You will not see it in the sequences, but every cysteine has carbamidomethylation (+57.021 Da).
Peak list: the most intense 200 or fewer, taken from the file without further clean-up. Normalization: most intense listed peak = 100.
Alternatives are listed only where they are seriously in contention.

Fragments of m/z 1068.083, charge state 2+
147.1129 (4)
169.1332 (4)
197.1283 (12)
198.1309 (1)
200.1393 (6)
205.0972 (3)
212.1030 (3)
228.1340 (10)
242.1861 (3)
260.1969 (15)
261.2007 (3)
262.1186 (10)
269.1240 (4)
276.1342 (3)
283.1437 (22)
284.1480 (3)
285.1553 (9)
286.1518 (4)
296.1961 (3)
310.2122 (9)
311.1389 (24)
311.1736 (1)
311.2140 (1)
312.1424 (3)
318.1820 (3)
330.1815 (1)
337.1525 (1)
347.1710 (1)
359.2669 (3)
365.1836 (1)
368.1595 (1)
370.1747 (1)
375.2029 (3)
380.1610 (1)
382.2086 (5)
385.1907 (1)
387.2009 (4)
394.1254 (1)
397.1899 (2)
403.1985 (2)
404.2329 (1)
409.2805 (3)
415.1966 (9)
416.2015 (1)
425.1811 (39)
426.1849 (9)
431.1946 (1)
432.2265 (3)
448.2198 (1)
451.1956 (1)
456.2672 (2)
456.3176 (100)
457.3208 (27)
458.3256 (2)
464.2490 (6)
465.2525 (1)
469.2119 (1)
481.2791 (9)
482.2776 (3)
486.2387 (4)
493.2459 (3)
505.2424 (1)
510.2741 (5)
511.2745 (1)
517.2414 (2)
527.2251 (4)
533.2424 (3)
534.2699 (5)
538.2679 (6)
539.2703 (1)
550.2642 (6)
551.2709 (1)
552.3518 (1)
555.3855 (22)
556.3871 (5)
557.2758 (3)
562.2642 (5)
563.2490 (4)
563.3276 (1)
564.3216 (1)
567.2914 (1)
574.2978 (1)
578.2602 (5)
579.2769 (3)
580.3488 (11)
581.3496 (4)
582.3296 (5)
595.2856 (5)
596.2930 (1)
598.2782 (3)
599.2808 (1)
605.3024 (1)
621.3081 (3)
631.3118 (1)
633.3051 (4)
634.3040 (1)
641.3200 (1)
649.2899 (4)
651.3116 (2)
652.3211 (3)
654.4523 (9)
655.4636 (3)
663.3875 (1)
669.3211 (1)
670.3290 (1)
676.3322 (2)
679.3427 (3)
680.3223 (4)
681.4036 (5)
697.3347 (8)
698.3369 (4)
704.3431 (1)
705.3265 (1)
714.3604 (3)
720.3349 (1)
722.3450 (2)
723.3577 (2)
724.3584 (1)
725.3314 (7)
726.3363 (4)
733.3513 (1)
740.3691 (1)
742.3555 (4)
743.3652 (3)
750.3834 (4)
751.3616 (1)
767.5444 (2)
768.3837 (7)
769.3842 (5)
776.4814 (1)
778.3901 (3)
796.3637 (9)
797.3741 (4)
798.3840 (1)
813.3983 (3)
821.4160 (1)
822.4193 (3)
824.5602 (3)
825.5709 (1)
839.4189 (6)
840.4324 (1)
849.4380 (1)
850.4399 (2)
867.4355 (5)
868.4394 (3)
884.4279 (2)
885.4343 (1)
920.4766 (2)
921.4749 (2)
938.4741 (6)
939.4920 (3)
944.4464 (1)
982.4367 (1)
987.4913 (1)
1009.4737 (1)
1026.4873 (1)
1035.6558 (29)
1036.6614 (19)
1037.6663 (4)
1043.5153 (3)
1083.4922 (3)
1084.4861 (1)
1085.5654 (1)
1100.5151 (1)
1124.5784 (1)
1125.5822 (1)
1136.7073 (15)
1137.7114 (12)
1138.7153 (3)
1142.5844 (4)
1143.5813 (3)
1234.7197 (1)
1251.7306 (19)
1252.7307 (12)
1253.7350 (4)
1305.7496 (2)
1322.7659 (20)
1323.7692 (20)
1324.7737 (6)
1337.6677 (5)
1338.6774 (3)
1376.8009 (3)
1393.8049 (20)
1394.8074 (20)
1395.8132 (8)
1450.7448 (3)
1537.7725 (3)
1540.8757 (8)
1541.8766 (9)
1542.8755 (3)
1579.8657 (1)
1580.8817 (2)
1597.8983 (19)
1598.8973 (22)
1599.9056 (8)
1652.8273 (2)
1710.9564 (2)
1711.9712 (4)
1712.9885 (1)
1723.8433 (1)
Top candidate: YFNIGFAADTPNGLVVPVIK - 50%; YFNLGFAADTPNGLVVPVIK - 50%
I/L variants: identical fragment masses.
Observed mass: 2134.151 Da
Labelled peaks (top candidate): y1 147.11, int VP-CO 169.13, int VP 197.13, int VP iso1 198.13, int NI-CO 200.14, int GF 205.10, int PN 212.10, int NI 228.13, y2-H2O 242.19, y2 260.20, y2 iso1 261.20, int FN 262.12, int PNG 269.12, int GFA 276.13, a2 283.14, a2 iso1 284.15, int NIG 285.16, int VVP 296.20, int PVI 310.21, b2 311.14, int PVI iso1 311.21, b2 iso1 312.14, int IGF 318.18, int GFAA 347.17, y3 359.27, int TPNG 370.17, int FNI 375.20, int PNGL 382.21, a3 397.19, int LVVP 409.28, b3 425.18, b3 iso1 426.18, int FNIG 432.23, y4 456.32, y4 iso1 457.32, y4 iso2 458.33, int PNGLV 481.28, int PNGLV iso1 482.28, a4 510.27, a4 iso1 511.27, b4 538.27, b4 iso1 539.27, y5 555.39, y5 iso1 556.39, a5 567.29, b5-NH3 578.26, int PNGLVV 580.35, int PNGLVV iso1 581.35, b5 595.29, b5 iso1 596.29, y6 654.45, a6 714.36, b6-NH3 725.33, b6-NH3 iso1 726.34, b6 742.36, b6 iso1 743.37, y7 767.54, b7-NH3 796.36, b7-NH3 iso1 797.37, b7-NH3 iso2 798.38, b7 813.40, y8 824.56, y8 iso1 825.57, b8 884.43, b8 iso1 885.43, b9-NH3 982.44, y10 1035.66, y10 iso1 1036.66, y10 iso2 1037.67, b10 1100.52, y11 1136.71, y11 iso1 1137.71, y11 iso2 1138.72, y12 1251.73, y12 iso1 1252.73, y12 iso2 1253.74, y13-NH3 1305.75, y13 1322.77, y13 iso1 1323.77, y13 iso2 1324.77, y14 1393.80, y14 iso1 1394.81, y14 iso2 1395.81, y15 1540.88, y15 iso1 1541.88, y15 iso2 1542.88, y16-NH3 1580.88, y16 1597.90, y16 iso1 1598.90, y16 iso2 1599.91

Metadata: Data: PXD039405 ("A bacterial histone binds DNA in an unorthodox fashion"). Recorded for this sample: organism: Bdellovibrio bacteriovorus; material: cells; extract: whole cell extract; method: Q Exactive, HCD, 120 min gradient. The digesting enzyme was trypsin. Which fragmentation method? HCD.